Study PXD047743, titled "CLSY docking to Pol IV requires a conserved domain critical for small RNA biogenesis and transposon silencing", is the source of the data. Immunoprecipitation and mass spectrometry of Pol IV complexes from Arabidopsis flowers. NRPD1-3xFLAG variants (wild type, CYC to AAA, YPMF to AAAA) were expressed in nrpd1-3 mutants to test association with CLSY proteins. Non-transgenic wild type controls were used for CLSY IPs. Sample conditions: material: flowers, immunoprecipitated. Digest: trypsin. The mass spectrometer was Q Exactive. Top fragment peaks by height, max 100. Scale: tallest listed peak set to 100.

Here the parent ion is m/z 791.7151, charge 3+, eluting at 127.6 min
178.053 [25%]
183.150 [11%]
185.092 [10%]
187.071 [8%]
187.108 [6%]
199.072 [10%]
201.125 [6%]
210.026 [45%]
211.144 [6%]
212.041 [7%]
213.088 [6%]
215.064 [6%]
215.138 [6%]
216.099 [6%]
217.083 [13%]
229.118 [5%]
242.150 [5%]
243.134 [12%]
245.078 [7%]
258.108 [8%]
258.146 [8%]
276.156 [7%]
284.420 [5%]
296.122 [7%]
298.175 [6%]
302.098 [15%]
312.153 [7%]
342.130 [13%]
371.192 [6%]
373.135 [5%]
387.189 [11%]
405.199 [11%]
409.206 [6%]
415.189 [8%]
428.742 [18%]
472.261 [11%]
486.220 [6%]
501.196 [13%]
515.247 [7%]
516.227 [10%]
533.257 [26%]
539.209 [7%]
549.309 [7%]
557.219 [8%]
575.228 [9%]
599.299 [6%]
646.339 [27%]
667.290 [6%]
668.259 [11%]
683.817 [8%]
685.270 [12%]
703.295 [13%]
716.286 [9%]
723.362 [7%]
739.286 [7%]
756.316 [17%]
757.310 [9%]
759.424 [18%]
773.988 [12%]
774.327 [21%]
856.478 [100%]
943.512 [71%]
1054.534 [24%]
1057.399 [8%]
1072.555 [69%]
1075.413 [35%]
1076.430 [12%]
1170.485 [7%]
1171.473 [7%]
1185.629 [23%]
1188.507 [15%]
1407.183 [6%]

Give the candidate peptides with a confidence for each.
ETESQQAGEDLLESPLLQEEK
Est. probability: 99%

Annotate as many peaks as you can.
  183.150 internal PL-CO
  185.092 internal SP
  187.071 internal GE
  199.072 internal ES-H2O
  201.125 internal DL-CO
  211.144 internal PL
  213.088 b_2-H2O
  215.138 internal LE-CO
  216.099 internal SQ
  217.083 internal ES
  229.118 internal DL
  242.150 internal LQ
  243.134 internal LE
  245.078 internal ED
  258.108 internal QE
  258.146 y_2-H2O
  276.156 y_2
  298.175 internal SPL
  302.098 internal GED
  342.130 b_3-H2O
  371.192 internal LQE
  373.135 internal AGED
  387.189 y_3-H2O
  405.199 y_3
  428.742 y_7(2+)
  472.261 y_8(2+)
  515.247 y_4-H2O
  516.227 y_4-NH3
  533.257 y_4
  557.219 b_5-H2O
  575.228 b_5
  646.339 y_5
  685.270 b_6-H2O
  703.295 b_6
  756.316 b_7-H2O
  757.310 b_7-NH3
  759.424 y_6
  774.327 b_7
  856.478 y_7
  943.512 y_8
  1054.534 y_9-H2O
  1057.399 b_10-H2O
  1072.555 y_9
  1075.413 b_10
  1170.485 b_11-H2O
  1171.473 b_11-NH3
  1185.629 y_10
  1188.507 b_11

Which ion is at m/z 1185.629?
The m/z 1185.629 peak is y_10, meaning the last 10 residues (LESPLLQEEK), charge 1+.

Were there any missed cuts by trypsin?
It has none.

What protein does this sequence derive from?
V-type proton ATPase subunit a3 (VHA-a3, Q8W4S4), residues 161 to 181; number of other genes with the same peptide: 2.

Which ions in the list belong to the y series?
y2, y3, y4, y5, y6, y7, y8, y9 and y10.